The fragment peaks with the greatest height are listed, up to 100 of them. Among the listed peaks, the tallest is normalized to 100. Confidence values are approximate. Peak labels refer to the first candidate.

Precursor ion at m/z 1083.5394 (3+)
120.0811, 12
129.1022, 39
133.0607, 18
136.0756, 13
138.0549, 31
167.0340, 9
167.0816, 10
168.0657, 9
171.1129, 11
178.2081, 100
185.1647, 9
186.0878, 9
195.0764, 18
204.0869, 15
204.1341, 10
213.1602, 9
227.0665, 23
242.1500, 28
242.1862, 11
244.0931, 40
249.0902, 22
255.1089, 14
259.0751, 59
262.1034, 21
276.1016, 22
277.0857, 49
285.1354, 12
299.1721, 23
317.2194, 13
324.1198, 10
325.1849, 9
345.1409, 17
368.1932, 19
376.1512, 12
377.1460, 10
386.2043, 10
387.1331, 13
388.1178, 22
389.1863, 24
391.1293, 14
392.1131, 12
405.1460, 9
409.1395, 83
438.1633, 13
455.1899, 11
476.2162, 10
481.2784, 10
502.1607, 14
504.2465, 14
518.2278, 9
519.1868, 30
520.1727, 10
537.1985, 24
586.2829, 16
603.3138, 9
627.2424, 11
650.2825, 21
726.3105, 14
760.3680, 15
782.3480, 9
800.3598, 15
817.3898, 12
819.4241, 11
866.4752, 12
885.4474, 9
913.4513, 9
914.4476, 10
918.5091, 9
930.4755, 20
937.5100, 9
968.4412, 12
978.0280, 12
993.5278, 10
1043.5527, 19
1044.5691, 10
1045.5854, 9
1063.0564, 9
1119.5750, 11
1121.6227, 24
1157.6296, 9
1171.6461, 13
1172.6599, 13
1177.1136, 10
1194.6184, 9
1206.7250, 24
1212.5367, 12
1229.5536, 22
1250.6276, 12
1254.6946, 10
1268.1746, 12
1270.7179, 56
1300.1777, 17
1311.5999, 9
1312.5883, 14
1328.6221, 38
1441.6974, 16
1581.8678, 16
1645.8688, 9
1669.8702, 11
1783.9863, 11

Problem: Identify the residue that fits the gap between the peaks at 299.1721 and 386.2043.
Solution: Peak-to-peak difference 87.0322; matches serine (S), residue mass 87.0320.

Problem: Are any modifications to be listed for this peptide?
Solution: Yes. To report: oxidation on M6, deamidation on N21 and oxidation on M26.

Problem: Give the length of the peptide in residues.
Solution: Number of residues: 28.

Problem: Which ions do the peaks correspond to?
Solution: y(1) at 133.0607; y(2) at 262.1034; y(3) at 409.1395; y(4) at 537.1985; y(5) at 650.2825; b(2) at 171.1129; b(3) at 299.1721; b(4) at 386.2043; b(7) at 760.3680; b(8) at 817.3898; b(9) at 930.4755; b(10) at 1043.5527; b(11) at 1171.6461; b(12) at 1270.7179; b(15) at 1645.8688; b(20)++ at 1119.5750; b(22)++ at 1250.6276; b(23)++ at 1300.1777; y(2)-H2O at 244.0931; y(3)-CH4SO at 345.1409; y(3)-H2O at 391.1293; y(3)-NH3 at 392.1131; y(4)-H2O at 519.1868; y(4)-NH3 at 520.1727; y(5)-CH4SO at 586.2829; y(11)-CH4SO at 1312.5883; b(4)-H2O at 368.1932; b(5)-H2O at 481.2784; b(8)-NH3 at 800.3598; b(9)-CH4SO at 866.4752; b(9)-NH3 at 913.4513; b(12)-CH4SO at 1206.7250; b(15)-CH4SO at 1581.8678; internal PYD at 376.1512; internal QM(ox)E-H2O at 387.1331; internal LQM(ox) at 389.1863; internal QM(ox)E at 405.1460; internal QSIM(ox) at 476.2162; internal PYDK at 504.2465; internal LQM(ox)E at 518.2278; internal PYDKV at 603.3138; imm. F at 120.0811; imm. Y at 136.0756; b(9)-NH3 isotope at 914.4476; b(10) isotope at 1044.5691; b(10) 2nd isotope at 1045.5854; b(11) isotope at 1172.6599

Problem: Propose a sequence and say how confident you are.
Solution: IGQSIM(ox)NGIIKVPYDKVSYDN(deam)FVLQM(ox)EN (prob. 0.85); alternatively IGQSIM(ox)NGIIKVPYDKVSYDNFVLQM(ox)EN with an M+1 precursor (prob. 0.10)
Deamidation and a 13C precursor both add about 1 Da.

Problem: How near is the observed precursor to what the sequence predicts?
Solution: That is an error of +5.6 ppm, since the calculated m/z is 1083.5333.

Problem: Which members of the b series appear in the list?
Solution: b2, b3, b4, b7, b8, b9, b10, b11, b12, b15, b20, b22 and b23.